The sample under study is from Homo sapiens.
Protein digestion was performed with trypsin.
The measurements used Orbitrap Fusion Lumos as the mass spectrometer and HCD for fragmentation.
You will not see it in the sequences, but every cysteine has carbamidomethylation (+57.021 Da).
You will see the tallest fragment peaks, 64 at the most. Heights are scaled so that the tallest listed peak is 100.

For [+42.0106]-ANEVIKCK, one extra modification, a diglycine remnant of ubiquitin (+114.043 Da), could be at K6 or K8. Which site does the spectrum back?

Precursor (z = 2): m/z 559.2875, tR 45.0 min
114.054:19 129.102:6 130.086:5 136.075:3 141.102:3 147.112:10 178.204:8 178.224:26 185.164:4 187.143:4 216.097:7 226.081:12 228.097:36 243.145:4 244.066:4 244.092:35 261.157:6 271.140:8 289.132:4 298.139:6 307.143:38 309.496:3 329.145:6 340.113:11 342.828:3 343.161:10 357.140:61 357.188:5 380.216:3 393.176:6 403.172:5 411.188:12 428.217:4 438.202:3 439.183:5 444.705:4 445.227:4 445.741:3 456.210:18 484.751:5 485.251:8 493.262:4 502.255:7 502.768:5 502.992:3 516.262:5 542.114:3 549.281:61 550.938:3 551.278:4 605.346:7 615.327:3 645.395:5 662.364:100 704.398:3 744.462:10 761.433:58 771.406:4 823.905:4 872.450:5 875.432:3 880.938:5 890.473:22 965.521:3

y1 at 147.112 and y2 at 307.143 will fit K6 but will not fit K8. Localized to K6: [+42.0106]-ANEVIK[+114.0429]CK.

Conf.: 99%
Annotated peaks:
mz,ion
662.364,y4
549.281,y3
357.140,b3
761.433,y5
307.143,y2
228.097,b2
244.092,int NE
890.473,y6
114.054,b1
456.210,b4
226.081,int NE-18
340.113,b3-17
147.112,y1
343.161,int NEV
216.097,int NE-28
329.145,a3
129.102,y1-18
403.172,int K[+114.0429]C
516.262,int IK[+114.0429]C
130.086,y1-17
439.183,b4-17
502.768,y7^2
551.278,b5-18
289.132,y2-18
445.741,y6^2
615.327,int VIK[+114.0429]C
438.202,b4-18